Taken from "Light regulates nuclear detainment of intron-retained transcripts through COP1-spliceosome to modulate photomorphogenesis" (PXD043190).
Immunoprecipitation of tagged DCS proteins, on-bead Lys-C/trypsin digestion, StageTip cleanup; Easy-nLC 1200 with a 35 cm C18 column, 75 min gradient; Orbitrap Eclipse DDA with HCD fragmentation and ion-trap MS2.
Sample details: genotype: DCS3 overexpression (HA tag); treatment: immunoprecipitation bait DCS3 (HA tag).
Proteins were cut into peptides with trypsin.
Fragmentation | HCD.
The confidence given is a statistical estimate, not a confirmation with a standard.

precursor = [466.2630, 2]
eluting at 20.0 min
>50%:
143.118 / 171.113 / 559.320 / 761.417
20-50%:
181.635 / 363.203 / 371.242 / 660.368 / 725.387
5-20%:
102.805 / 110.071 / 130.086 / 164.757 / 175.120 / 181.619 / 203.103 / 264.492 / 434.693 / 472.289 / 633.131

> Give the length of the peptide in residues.
It contains 9 residues.

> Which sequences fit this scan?
AVTTSTPVR (0.99)

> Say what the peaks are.
a2 143.12 | b2 171.11 | y1 175.12 | internal TT 203.10 | y3 371.24 | y4 472.29 | y5 559.32 | y6 660.37 | y7 761.42

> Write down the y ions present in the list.
y1, y3, y4, y5, y6 and y7.